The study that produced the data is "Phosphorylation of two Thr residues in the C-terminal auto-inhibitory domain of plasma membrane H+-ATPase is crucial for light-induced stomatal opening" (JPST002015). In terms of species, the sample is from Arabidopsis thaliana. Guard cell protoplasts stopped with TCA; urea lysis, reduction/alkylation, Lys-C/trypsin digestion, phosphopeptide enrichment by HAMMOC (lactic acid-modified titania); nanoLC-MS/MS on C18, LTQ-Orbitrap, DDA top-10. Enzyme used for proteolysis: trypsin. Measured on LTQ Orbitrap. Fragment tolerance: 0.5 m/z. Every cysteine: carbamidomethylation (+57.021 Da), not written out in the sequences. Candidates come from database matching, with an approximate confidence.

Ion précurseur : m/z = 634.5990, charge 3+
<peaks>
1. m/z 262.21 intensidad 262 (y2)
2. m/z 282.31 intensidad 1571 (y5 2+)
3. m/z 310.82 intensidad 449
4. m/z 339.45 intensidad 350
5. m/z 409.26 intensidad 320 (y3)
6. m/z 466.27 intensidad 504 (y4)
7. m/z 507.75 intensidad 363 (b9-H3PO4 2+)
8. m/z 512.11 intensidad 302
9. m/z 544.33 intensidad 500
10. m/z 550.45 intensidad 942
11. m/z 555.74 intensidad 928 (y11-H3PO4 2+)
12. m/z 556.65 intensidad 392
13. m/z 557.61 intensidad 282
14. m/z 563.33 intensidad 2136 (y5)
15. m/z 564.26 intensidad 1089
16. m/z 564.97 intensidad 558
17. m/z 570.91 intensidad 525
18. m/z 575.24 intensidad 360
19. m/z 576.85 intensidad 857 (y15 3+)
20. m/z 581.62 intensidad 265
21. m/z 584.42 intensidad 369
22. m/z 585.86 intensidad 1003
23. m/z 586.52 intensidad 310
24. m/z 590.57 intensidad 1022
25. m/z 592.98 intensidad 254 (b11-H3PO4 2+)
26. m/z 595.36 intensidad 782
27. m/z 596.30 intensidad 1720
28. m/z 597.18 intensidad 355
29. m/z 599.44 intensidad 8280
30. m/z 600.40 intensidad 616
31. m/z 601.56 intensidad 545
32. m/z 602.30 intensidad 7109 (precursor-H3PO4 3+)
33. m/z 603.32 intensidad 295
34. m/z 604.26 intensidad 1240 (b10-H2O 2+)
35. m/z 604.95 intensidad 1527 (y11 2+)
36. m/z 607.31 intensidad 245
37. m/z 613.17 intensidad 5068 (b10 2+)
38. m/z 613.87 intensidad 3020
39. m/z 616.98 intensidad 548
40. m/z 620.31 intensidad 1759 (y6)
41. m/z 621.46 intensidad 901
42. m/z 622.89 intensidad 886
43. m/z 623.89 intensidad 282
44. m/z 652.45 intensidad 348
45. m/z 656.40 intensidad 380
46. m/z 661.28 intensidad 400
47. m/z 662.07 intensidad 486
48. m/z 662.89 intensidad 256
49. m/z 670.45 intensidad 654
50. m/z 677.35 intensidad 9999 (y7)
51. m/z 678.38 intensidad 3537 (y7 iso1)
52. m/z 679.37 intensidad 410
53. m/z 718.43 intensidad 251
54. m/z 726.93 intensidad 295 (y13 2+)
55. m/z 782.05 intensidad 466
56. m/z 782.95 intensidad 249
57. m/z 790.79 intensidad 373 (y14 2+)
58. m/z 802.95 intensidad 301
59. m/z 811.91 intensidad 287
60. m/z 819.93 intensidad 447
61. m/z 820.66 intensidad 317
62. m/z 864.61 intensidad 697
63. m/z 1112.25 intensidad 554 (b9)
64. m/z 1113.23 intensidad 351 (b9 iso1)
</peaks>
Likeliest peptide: SSFQEDHS(+79.97)NIGGPGFSR
Assignment confidence: 0.75
Close rivals: SS(+79.97)FQEDHSNIGGPGFSR (0.10); S(+79.97)SFQEDHSNIGGPGFSR (0.10)
Too few site-determining ions to place the modification firmly.